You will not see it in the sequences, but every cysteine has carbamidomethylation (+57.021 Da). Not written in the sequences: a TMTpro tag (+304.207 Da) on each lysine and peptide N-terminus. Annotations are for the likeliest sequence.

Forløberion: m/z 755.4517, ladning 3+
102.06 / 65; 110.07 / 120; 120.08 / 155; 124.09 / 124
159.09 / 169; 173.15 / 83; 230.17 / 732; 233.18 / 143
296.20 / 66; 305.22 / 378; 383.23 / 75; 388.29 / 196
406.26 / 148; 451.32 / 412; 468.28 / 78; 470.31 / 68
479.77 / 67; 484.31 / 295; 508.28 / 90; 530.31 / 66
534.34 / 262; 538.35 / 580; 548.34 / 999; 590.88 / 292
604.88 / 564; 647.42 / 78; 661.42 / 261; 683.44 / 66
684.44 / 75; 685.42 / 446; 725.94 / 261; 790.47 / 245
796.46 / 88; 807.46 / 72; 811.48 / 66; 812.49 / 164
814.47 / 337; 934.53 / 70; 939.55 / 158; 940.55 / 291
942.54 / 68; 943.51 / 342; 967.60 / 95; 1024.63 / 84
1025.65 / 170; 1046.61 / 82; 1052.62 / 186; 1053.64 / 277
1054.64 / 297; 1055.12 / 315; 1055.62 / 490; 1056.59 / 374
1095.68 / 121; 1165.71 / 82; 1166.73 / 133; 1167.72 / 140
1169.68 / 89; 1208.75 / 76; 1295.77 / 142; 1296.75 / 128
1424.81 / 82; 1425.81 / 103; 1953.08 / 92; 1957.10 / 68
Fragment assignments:
451.32 y1
538.35 y2
685.42 y3
814.47 y4
943.51 y5
1056.59 y6
1169.68 y7
406.26 b1
967.60 b3
484.31 b3++
1095.68 b4
548.34 b4++
1208.75 b5
604.88 b5++
661.42 b6++
725.94 b7++
790.47 b8++
796.46 y4-H2O
102.06 imm. E
120.08 imm. F
305.22 cleaved tag
Hits:
  TKEQILEEFSK (secure, 99%)
Formula: C84[13C]21H173N17[15N]6O30; Monoisotopic mass: 2263.3245 Da; Precursor error: +3.9 ppm; Intensity explained: 49%; Cleavages seen: 9 of 10; Protein: Heterogeneous nuclear ribonucleoprotein Q (Syncrip, Q7TMK9); Order taken from the database: K2-E3

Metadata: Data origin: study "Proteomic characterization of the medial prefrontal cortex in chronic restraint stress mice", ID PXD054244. The specimen is from Mus musculus. Conditions of this sample: material: medial prefrontal cortex. The sample was digested using trypsin. Instrument used: Orbitrap Fusion Lumos.